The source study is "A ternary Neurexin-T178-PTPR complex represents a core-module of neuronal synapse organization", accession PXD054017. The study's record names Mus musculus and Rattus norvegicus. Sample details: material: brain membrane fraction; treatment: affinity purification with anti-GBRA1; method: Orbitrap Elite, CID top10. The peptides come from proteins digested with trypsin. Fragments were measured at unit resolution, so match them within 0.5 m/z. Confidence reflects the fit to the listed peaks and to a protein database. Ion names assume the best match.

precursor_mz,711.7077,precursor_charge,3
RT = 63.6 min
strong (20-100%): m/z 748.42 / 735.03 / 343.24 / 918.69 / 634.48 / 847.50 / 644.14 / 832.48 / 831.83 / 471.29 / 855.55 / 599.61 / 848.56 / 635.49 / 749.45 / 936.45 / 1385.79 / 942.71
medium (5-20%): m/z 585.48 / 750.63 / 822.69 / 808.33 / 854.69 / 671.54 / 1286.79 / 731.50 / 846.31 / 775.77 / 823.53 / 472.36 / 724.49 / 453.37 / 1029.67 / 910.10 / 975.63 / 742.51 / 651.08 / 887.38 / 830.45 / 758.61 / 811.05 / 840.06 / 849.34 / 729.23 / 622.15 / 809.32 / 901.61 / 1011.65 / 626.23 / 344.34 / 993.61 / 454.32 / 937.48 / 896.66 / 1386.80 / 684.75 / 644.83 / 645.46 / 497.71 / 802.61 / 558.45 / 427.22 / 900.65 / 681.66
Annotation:
mz,ion
343.24,y(3) +PAR
471.29,y(4) +Q
634.48,y(5) +Y
748.42,y(6) +N
847.50,y(7) +V
811.05,y(15)++
854.69,y(16)++ +S
918.69,y(17)++ +Q
671.54,b(7)
742.51,b(8) +A
855.55,b(9) +L
942.71,b(10) +S
1029.67,b(11) +S
1286.79,b(13) +WA
644.14,b(13)++
1385.79,b(14) +V
831.83,b(16)++ +NY
830.45,y(7)-NH3
724.49,b(8)-H2O
599.61,b(12)-H2O++
472.36,y(4) 13C
635.49,y(5) 13C
749.45,y(6) 13C
848.56,y(7) 13C
1386.80,b(14) 13C
Rank 1: AIIQSGTALSSWAVNYQPAR
Confidence: very high, 99%
Could also be: none in contention
Elemental formula: C95H149N27O29
Calculated mass: 2132.1015 Da
Error: -0.1 ppm
Explained intensity: 59%
Backbone bonds with an ion: 13 of 19
Residues the ladder does not order: A1-I3, G6-T7, W12-A13, P18-R20